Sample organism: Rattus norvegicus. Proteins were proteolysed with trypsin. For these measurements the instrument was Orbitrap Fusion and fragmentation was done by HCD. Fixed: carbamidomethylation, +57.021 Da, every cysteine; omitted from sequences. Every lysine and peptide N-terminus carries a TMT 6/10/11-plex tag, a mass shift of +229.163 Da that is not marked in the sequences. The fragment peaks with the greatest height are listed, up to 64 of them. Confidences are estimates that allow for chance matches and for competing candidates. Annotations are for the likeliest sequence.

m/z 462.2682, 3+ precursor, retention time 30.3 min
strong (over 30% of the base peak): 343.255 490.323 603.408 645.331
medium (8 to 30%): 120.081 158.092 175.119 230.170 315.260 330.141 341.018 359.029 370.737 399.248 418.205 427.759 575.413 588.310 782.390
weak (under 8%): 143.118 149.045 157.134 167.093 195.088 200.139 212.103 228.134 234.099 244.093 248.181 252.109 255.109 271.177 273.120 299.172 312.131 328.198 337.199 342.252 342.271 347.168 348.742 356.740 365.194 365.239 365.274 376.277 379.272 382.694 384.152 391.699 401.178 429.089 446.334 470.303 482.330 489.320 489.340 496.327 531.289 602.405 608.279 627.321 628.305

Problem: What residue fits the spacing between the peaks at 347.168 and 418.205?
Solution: The two peaks differ by 71.037; this matches alanine (A), residue mass 71.037.

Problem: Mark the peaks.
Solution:
- 175.119: y(1) +R
- 347.168: y(3) +GD
- 418.205: y(4) +A
- 531.289: y(5) +L
- 588.310: y(6) +G
- 645.331: y(7) +G
- 782.390: y(8) +H
- 391.699: y(8)++
- 343.255: b(1) +L
- 490.323: b(2) +F
- 603.408: b(3) +I
- 370.737: b(4)++ +H
- 399.248: b(5)++ +G
- 427.759: b(6)++ +G
- 158.092: y(1)-NH3
- 273.120: y(2)-NH3
- 330.141: y(3)-NH3
- 401.178: y(4)-NH3
- 627.321: y(7)-H2O
- 628.305: y(7)-NH3
- 382.694: y(8)-H2O++
- 315.260: a(1)
- 575.413: a(3)
- 167.093: internal HG-CO
- 195.088: internal HG
- 228.134: internal GGL
- 244.093: internal AGD
- 252.109: internal HGG
- 299.172: internal GGLA
- 365.194: internal IHGG
- 120.081: F immonium
- 230.170: tag ion

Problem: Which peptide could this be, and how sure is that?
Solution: LFIHGGLAGDR, probability 0.99

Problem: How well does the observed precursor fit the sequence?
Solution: Calculated m/z 462.2681 implies an error of +0.1 ppm.

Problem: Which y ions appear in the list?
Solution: y1, y3, y4, y5, y6, y7 and y8.

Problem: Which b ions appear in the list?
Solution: b1, b2, b3, b4, b5 and b6.

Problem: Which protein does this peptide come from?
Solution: Rab9 effector protein with kelch motifs (Rabepk, Q4V8F4), residues 205 to 215.